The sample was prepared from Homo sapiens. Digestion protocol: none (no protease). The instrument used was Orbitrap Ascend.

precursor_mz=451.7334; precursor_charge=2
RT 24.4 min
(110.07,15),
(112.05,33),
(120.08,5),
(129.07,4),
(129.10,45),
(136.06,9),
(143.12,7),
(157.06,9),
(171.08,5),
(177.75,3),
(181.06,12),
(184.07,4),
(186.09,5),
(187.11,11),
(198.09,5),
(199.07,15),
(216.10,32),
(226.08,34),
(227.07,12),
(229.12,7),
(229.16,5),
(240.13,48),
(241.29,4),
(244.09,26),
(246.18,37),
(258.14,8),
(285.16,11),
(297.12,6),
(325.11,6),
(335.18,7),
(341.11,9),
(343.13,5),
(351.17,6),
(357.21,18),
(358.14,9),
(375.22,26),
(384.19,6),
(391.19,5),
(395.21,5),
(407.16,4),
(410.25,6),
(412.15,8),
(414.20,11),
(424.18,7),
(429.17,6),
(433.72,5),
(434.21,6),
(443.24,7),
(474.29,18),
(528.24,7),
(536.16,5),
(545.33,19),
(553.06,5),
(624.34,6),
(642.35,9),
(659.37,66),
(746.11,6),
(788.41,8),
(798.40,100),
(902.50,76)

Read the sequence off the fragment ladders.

The neutral mass is 901.452 Da for the 2+ precursor at m/z 451.7334.

We read the y series from the C-terminus, starting from water plus a proton (19.018):
y2 246.18: +227.16 = a gap (could be K + V, in either order)
y3 375.22: +129.04 = E
y4 474.29: +99.07 = V
y5 545.33: +71.04 = A
y6 659.37: +114.04 = N
y7 788.41: +129.04 = E
MH+ - last y ion: 114.05 = N

b ladder, starting at 1.007 for a proton, read from the N-terminus:
b2 244.09: +243.08 = a gap (could be D + Q, or E + N, or G + W, in either order)
b3 358.14: +114.05 = N
b4 429.17: +71.03 = A
b5 528.24: +99.07 = V
Gap from the last b ion to MH+ - H2O: 356.21 = an unresolved gap

Putting the steps together: NENAVE{227.16}. This is not a full sequence.

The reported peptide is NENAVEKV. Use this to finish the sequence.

KV weighs 227.163, for the gap of 227.16.
The peptide's calculated mass is 901.451 Da.

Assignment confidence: 0.99
Annotated peaks:
y_6: 659.37
y_2: 246.18
b_2-18: 226.08
a_2: 216.10
b_2: 244.09
y_3: 375.22
y_5: 545.33
y_4: 474.29
y_3-18: 357.21
b_2-17: 227.07
internal NAV: 285.16
internal ENAV: 414.20
b_3-17: 341.11
b_3: 358.14
y_6-17: 642.35
y_7: 788.41
b_4-17: 412.15
b_5: 528.24
b_7-18(2+): 384.19
b_4: 429.17
y_2-17: 229.16